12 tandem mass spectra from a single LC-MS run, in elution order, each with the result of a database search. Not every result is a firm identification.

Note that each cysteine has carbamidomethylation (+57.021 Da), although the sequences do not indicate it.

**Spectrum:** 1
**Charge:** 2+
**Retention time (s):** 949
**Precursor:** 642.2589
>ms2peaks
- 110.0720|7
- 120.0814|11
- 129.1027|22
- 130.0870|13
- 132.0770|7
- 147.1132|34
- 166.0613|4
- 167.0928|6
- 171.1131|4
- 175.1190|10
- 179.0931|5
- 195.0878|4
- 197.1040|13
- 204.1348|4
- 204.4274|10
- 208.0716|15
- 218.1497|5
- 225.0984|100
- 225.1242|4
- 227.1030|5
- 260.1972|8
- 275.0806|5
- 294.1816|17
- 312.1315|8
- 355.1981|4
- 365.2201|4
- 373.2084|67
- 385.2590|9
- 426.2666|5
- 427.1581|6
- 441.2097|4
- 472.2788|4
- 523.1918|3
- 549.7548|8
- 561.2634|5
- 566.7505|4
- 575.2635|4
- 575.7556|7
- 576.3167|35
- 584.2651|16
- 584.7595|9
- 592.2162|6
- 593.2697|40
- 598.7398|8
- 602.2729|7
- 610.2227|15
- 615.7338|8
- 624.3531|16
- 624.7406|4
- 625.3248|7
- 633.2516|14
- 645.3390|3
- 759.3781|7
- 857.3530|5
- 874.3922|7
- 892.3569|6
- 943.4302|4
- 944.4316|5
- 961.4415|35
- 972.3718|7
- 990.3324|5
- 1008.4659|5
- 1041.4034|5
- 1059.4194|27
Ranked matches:
1. SHSDNS[+79.9663]PNAFK, confident
PTMs: phosphorylation on S6
Chemical formula: C50H75N16O22P
Calculated monoisotopic mass: 1282.4979 Da
Peak assignments:
225.10 b2
593.27 precursor-98^2+
961.44 y9-98
576.32 y5
147.11 y1
1059.42 y9
129.10 y1-18
294.18 y2
610.22 b6-98
633.25 precursor-18^2+
130.09 y1-17
197.10 a2
120.08 immonium F
312.13 b3
598.74 y10^2+
549.75 y10-98^2+
110.07 immonium H
972.37 y8
759.38 y7-98
892.36 b9-98
427.16 b4
990.33 b9
857.35 y7
1041.40 y9-18
365.22 y3
523.19 b5-18
645.34 y6-98

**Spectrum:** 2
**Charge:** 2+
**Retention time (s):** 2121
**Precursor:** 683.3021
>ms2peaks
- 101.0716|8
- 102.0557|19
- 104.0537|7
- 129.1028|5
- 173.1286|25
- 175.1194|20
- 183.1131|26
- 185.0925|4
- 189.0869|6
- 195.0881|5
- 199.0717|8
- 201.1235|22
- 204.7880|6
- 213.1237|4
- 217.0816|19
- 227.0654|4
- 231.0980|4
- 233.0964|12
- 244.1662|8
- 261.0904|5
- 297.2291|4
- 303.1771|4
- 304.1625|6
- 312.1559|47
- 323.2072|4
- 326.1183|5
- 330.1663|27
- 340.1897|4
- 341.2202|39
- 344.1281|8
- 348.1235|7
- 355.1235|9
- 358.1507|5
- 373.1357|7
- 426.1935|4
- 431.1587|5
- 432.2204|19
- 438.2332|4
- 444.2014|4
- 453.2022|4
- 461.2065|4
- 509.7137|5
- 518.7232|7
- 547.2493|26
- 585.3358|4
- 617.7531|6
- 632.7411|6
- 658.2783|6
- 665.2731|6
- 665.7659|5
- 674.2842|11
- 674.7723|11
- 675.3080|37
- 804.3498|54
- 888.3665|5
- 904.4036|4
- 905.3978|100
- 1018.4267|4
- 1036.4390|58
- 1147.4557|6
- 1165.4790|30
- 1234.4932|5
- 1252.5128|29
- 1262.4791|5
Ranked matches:
1. LSEMTEQDQQ[+0.9840]R, possible
2. LSEMTEQDQ[+0.9840]QR, possible
Too few site-determining ions to place the modification firmly.
Peak assignments (first sequence):
905.40 y7
1036.44 y8
804.35 y6
312.16 b3-18
675.31 y5
1165.48 y9
1252.51 y10
330.17 b3
183.11 b2-18
547.25 y4
173.13 a2
201.12 b2
175.12 y1
432.22 y3
102.06 immonium E
217.08 internal SE
233.10 internal MT
355.12 internal EQD-18
199.07 internal SE-18
101.07 immonium Q
518.72 y8^2+
348.12 internal SEM
373.14 internal EQD
104.05 immonium M
658.28 y5-17
617.75 y10-18^2+
304.16 y2
189.09 internal SE-28
888.37 y7-17
1234.49 y10-18
261.09 internal EM
509.71 y8-18^2+
1018.43 y8-18
444.20 y7-18^2+
461.21 b4
453.20 y7^2+
231.10 internal TE

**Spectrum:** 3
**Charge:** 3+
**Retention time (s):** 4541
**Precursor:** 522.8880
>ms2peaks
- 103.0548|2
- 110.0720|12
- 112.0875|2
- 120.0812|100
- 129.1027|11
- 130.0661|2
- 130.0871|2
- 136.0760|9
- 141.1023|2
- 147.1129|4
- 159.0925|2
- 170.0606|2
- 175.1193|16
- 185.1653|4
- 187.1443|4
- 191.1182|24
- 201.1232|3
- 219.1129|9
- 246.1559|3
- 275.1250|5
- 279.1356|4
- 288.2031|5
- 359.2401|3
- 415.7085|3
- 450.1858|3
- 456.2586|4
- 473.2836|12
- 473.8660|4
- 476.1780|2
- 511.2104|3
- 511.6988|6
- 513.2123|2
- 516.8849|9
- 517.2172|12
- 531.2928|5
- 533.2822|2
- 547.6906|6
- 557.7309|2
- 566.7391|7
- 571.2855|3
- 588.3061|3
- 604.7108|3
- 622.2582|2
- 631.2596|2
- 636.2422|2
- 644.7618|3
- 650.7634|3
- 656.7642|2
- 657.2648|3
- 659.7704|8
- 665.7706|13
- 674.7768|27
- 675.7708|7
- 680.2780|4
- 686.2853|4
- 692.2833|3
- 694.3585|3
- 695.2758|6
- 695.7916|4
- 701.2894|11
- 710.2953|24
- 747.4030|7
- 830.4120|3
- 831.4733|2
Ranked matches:
1. FASEASGYQDNIAR with a calcium ion in place of two protons (+37.947 Da); the site is not settled, probable
Peak assignments:
120.08 immonium F
674.78 y12^2+
710.30 y13^2+
191.12 a2
175.12 y1
665.77 y12-18^2+
473.28 y4
517.22 precursor-17^3+
701.29 y13-18^2+
516.88 precursor-18^3+
136.08 immonium Y
219.11 b2
566.74 y10^2+
456.26 y4-17
473.87 y13^3+
450.19 y7-18^2+
246.16 y2
359.24 y3
622.26 y11-18^2+
112.09 immonium R-17
631.26 y11^2+
557.73 y10-18^2+

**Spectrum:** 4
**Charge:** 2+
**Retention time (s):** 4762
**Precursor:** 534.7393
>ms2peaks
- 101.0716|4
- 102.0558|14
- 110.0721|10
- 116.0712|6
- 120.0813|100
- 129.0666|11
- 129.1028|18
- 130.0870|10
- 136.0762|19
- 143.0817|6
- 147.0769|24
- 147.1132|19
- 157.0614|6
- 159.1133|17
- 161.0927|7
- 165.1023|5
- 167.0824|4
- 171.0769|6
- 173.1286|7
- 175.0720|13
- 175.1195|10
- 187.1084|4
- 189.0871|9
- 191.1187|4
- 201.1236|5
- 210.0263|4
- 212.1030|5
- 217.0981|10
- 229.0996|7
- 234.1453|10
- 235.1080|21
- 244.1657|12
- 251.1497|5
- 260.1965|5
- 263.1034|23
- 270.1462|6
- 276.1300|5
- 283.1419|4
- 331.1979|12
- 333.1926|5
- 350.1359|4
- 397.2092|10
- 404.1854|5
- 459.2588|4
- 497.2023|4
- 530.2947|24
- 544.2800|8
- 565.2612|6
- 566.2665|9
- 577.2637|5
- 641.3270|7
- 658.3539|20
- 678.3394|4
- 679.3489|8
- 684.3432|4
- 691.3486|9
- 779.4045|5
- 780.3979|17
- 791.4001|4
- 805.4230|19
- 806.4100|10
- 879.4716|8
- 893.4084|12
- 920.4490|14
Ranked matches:
1. SSSDFFYSK at M+1, confident
PTMs: none
Chemical formula: C49H66N10O17
Calculated monoisotopic mass: 1066.4607 Da
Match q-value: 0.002
Peak assignments:
120.08 immonium F
147.08 a2
136.08 immonium Y
147.11 y1
129.10 y1-18
175.07 b2
893.41 y7
130.09 y1-17
397.21 y3
234.15 y2
691.35 y5
544.28 y4
157.06 b2-18
497.20 internal SDFF
350.14 internal SDF

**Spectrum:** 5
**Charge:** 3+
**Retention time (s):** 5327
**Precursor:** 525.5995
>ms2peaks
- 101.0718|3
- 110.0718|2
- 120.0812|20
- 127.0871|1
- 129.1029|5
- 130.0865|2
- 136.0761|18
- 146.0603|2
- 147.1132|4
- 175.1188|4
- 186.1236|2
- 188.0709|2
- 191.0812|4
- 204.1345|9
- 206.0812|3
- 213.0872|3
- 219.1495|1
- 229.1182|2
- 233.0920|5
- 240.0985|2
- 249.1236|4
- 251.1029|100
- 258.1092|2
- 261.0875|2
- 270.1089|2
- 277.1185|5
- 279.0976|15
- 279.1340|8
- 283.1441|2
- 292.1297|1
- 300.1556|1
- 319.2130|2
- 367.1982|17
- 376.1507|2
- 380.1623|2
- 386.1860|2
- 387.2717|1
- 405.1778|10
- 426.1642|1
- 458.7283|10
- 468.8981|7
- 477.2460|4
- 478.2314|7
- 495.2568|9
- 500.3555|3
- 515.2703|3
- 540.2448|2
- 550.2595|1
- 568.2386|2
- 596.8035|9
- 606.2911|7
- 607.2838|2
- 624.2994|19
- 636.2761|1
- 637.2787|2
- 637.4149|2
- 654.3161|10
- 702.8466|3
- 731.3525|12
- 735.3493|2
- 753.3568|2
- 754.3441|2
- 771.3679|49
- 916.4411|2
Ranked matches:
1. IGPDYIPTEEERR, probable
PTMs: none
Chemical formula: C68H107N19O24
Calculated monoisotopic mass: 1573.7736 Da
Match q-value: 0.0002
Peak assignments:
136.08 immonium Y
731.35 y12^2+
654.32 y10^2+
458.73 y7^2+
596.80 y9^2+
468.90 y11^3+
175.12 y1
702.85 y11^2+
515.27 y8^2+
916.44 y7

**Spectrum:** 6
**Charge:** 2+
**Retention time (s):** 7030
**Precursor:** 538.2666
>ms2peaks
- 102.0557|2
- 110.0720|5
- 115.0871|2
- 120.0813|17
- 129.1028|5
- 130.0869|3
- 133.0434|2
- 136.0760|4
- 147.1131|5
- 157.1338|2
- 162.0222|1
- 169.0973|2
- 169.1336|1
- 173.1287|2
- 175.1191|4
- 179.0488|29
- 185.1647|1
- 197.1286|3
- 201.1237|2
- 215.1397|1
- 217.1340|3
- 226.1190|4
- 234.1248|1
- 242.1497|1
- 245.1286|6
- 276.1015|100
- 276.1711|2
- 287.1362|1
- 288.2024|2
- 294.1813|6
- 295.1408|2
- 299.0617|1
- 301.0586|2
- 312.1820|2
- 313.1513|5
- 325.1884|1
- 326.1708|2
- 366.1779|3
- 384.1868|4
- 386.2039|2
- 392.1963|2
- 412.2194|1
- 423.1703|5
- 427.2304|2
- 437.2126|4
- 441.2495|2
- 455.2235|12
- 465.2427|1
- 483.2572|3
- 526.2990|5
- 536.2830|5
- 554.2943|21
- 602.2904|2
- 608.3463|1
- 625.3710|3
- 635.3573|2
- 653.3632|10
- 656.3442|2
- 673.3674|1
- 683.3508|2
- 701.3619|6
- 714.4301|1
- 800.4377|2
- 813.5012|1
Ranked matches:
1. VPAGSAAVFPC, confident
PTMs: only the fixed ones
Chemical formula: C48H74N12O14S
Calculated monoisotopic mass: 1074.5168 Da
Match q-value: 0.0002
Peak assignments:
276.10 y2
179.05 y1
554.29 b7
120.08 immonium F
455.22 internal PAGSAA
653.36 b8
245.13 internal FP
526.30 a7
313.15 internal PAGS
536.28 b7-18
423.17 y3
384.19 internal PAGSA
226.12 internal PAG
217.13 internal FP-28
197.13 b2
625.37 a8
483.26 b6
800.44 b9
635.36 b8-18
133.04 immonium C(cam)
169.10 internal PA
169.13 a2
412.22 b5
242.15 internal AAV
287.14 internal AGSA
465.24 b6-18
325.19 b4

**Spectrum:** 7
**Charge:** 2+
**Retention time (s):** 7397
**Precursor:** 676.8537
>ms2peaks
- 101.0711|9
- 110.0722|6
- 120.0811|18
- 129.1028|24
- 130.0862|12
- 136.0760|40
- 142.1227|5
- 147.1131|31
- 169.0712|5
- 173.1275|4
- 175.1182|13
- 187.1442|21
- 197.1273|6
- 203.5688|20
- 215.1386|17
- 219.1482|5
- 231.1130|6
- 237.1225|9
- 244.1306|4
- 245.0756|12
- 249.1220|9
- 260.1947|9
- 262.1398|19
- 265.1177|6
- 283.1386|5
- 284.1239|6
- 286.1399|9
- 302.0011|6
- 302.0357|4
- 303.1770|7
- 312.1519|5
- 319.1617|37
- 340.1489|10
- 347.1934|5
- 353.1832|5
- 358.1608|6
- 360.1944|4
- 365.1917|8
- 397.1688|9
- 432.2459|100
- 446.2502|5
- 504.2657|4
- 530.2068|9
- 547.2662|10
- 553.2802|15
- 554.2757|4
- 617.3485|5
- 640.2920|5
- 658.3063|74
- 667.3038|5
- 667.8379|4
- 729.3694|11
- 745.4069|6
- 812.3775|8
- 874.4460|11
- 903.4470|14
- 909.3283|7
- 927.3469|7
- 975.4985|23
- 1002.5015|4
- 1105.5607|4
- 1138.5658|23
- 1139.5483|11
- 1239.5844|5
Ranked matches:
1. LTYTQ[+0.9840]QLEDLK, probable
PTMs: deamidation on Q5
Chemical formula: C60H97N13O22
Calculated monoisotopic mass: 1351.6871 Da
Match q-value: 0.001
Peak assignments:
136.08 immonium Y
147.11 y1
129.10 y1-18
1138.57 y9
975.50 y8
187.14 a2
215.14 b2
130.09 y1-17
874.45 y7
340.15 internal LED-18
260.19 y2
101.07 immonium Q
358.16 internal LED
745.41 y6
197.13 b2-18
617.35 y5
504.27 y4
360.19 b3-18
667.84 precursor-18^2+

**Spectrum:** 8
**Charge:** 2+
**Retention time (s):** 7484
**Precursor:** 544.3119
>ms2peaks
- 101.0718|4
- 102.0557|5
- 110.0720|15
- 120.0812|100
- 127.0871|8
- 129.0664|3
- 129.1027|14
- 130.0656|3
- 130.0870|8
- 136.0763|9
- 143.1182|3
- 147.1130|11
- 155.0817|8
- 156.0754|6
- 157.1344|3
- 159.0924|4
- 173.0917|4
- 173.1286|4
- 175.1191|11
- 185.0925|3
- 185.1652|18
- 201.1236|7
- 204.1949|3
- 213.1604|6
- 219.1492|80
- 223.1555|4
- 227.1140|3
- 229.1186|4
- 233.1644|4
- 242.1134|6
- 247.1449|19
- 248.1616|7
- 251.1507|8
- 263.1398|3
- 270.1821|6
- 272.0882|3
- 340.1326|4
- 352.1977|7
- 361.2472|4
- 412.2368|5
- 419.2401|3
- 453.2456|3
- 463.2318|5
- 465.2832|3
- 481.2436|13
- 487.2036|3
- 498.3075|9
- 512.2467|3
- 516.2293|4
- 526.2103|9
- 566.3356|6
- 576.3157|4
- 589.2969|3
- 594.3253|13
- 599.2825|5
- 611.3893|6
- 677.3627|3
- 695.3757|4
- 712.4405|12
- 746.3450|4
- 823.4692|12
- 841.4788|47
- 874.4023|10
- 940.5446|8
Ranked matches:
1. FVETLHITK, confident
PTMs: none
Chemical formula: C51H82N12O14
Calculated monoisotopic mass: 1086.6073 Da
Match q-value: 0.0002
Peak assignments:
120.08 immonium F
219.15 a2
841.48 y7
247.14 b2
110.07 immonium H
129.10 y1-18
481.24 internal ETLH
823.47 y7-18
712.44 y6
147.11 y1
498.31 y4
940.54 y8
251.15 internal LH
130.09 y1-17
201.12 internal VE-28
248.16 y2
352.20 internal TLH
611.39 y5
412.24 y7-18^2+
102.06 immonium E
229.12 internal VE
361.25 y3
223.16 internal LH-28
465.28 internal TLHI

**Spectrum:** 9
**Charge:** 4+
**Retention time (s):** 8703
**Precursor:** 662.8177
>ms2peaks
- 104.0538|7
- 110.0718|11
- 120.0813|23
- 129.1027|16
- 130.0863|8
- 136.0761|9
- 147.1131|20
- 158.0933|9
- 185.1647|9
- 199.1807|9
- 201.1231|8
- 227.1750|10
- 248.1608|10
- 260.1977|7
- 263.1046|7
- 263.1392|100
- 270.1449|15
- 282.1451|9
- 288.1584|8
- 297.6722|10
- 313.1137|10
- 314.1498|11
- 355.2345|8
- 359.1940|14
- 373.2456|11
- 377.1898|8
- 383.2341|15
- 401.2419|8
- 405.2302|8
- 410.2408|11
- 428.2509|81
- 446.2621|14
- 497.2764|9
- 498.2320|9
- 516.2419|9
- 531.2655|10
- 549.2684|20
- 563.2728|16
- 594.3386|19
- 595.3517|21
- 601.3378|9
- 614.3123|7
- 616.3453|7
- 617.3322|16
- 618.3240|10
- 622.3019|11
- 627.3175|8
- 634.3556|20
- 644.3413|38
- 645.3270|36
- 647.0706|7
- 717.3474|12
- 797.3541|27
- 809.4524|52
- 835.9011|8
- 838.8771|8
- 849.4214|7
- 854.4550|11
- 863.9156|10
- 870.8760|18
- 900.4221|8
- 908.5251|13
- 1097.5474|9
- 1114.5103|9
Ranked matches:
1. LVRPEVDVM[+15.9949]CTAFHDNEET[-18.0106]FLK, unlikely
2. LVRPEVDVM[+15.9949]CTAFHDNEE[-18.0106]TFLK, unlikely
3. LVRPEVDVM[+15.9949]CTAFHD[-18.0106]NEETFLK, unlikely
Too few site-determining ions to place the modification firmly.
Peak assignments (first sequence):
809.45 b7
797.35 y13^2+
120.08 immonium F
595.35 b5
147.11 y1
870.88 y14^2+
129.10 y1-18
908.53 b8
717.35 y12^2+
110.07 immonium H
622.30 y10-18^2+
185.16 a2
1114.51 y9
601.34 y5-18
838.88 y14-64^2+
405.23 b7^2+
130.09 y1-17
260.20 y2
104.05 immonium M

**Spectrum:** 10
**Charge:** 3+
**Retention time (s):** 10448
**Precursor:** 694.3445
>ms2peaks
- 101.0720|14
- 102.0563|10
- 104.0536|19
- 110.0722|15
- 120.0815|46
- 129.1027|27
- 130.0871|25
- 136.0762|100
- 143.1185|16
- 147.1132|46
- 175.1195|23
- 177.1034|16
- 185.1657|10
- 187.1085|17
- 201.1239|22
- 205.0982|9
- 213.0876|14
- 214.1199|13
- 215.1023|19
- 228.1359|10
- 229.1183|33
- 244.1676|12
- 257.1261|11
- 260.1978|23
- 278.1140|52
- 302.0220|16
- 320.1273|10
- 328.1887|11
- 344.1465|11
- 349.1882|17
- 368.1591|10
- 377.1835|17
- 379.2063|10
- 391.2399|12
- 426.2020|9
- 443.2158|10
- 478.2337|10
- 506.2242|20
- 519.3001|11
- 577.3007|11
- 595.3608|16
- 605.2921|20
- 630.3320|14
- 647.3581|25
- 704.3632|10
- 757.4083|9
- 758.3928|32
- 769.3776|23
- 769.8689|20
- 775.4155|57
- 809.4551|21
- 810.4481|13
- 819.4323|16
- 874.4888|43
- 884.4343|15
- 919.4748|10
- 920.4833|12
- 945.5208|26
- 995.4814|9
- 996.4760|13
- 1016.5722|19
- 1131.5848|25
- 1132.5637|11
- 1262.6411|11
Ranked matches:
1. GGYVEVVNMDAAVQQQMLK at M+1, probable
2. GGYVEVVN[+0.9840]MDAAVQQQMLK, unlikely
Deamidation and a 13C precursor both add about 1 Da.
PTMs: none
Chemical formula: C89H146N24O29S2
Calculated monoisotopic mass: 2079.0129 Da
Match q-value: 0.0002
Peak assignments (first sequence):
136.08 immonium Y
775.42 y6
278.11 b3
147.11 y1
874.49 y7
229.12 internal VE
758.39 y6-17
129.10 y1-18
945.52 y8
130.09 y1-17
647.36 y5
1131.58 y10
260.20 y2
201.12 internal VE-28
506.22 b5
605.29 b6
104.05 immonium M
377.18 b4
349.19 a4
101.07 immonium Q
630.33 y5-17
214.12 internal VN
391.24 y3
257.13 internal QQ
519.30 y4
577.30 a6
1262.64 y11
328.19 internal VEV
102.06 immonium E
478.23 a5
228.14 internal VQ
704.36 b7

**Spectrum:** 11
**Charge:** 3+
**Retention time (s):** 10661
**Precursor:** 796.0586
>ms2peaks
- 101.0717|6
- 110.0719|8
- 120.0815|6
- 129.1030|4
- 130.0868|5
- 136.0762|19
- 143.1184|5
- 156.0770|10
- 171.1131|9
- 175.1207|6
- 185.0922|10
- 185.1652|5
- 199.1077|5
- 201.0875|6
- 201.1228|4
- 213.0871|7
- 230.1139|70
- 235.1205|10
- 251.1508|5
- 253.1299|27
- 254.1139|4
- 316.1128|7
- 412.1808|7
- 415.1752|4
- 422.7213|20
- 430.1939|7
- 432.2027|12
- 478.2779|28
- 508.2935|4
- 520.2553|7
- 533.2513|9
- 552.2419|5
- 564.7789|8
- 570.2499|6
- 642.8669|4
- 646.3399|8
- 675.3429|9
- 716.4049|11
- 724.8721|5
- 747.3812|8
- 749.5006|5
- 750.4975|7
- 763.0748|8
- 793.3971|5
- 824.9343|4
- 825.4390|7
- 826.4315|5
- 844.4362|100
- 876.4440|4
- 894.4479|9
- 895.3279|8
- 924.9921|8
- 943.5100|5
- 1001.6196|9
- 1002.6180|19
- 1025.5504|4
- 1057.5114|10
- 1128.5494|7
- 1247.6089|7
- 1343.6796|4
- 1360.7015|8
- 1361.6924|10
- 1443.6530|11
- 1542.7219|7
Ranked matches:
1. HLGGIPW[+31.9898]TYAEDAVPTLTPCR, probable
PTMs: dioxidation on W7
Chemical formula: C106H160N28O33S
Calculated monoisotopic mass: 2385.1423 Da
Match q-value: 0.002
Peak assignments:
844.44 y7
478.28 b5
422.72 y7^2+
136.08 immonium Y
432.20 y3
1443.65 b13
1057.51 b9
894.45 b8
171.11 internal LG
533.25 y4
564.78 b10^2+
646.34 y5
747.38 y6
110.07 immonium H
1542.72 b14
520.26 b9-18^2+
316.11 internal AED
1128.55 b10
175.12 y1
201.09 internal AE
826.43 y7-18
143.12 internal LG-28
793.40 b7
199.11 internal PT
251.15 b2
943.51 y8
876.44 b8-18
415.18 y3-17

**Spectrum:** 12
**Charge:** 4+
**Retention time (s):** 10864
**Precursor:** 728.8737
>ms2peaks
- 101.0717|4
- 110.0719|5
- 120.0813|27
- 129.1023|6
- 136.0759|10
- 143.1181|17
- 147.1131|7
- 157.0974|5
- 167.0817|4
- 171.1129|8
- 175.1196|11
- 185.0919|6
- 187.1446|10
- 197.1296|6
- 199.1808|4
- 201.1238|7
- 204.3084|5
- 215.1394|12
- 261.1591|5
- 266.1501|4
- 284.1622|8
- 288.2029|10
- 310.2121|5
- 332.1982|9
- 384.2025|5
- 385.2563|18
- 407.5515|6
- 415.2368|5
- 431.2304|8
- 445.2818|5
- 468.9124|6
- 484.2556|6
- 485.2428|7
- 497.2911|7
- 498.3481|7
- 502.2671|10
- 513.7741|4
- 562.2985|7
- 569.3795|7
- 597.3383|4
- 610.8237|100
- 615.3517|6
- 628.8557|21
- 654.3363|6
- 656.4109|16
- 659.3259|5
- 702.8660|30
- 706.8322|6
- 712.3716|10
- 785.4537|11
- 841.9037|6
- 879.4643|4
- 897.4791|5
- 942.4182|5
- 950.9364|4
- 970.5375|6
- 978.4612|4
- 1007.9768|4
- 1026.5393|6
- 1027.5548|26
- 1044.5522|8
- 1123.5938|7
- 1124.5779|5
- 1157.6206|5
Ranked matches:
1. ITISTDAFEDTVTIPSPPTNVHASEIR at M+1, probable
PTMs: none
Chemical formula: C127H203N33O45
Calculated monoisotopic mass: 2910.4611 Da
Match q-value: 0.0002
Peak assignments:
610.82 y11^2+
702.87 y13^2+
120.08 immonium F
215.14 b2
175.12 y1
288.20 y2
187.14 a2
712.37 y6
201.12 internal IS
562.30 y10^2+
1123.59 y10
185.09 internal PS
654.34 y12^2+
407.55 y11^3+
1026.54 y9
197.13 b2-18
468.91 y13^3+
310.21 b3-18
157.10 internal PS-28
110.07 immonium H
167.08 internal PS-18
513.77 y9^2+

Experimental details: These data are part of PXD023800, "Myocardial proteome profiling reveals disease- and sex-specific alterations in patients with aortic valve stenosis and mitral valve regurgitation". Derived from Homo sapiens. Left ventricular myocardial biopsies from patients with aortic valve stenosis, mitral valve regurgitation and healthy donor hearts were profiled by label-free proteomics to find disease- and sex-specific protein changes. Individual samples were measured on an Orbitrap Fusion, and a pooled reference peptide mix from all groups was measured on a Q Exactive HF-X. Sample conditions: run type: pooled QC; method: Q Exactive HF-X, label-free data-dependent acquisition, unfractionated. The peptides come from proteins digested with trypsin. Method used for fragmentation: HCD.